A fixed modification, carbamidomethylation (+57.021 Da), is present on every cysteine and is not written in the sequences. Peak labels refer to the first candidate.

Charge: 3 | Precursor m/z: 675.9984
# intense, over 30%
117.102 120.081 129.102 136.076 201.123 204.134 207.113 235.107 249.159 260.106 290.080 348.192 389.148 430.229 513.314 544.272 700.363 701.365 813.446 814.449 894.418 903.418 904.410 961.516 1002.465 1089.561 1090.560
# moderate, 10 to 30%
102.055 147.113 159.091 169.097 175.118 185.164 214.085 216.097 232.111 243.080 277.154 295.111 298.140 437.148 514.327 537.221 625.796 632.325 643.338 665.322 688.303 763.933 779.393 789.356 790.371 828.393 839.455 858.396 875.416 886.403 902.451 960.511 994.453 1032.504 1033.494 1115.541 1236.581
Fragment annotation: 147.113: y1 | 204.134: y2 | 632.325: y6 | 779.393: y7 | 894.418: y8 | 1236.581: y11 | 875.416: y16^2 | 277.154: b2 | 1033.494: b9 | 129.102: y1-H2O | 1115.541: b10-NH3 | 903.418: b16-NH3^2 | 249.159: a2 | 102.055: Imm-E | 120.081: Imm-F | 136.076: Imm-Y
Possible peptides: {"YIGNKDVNEVDFGLEEGK": "good, 90%"}
Mods: none | Molecular formula: C89H136N22O32 | Precursor mass error: +2.1 ppm | Share of listed intensity explained: 28%

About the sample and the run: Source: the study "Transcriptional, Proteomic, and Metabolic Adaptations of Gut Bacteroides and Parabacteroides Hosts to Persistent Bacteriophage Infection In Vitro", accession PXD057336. The digesting enzyme was trypsin. The mass spectrometer used was Orbitrap Exploris 480, with HCD as the fragmentation method.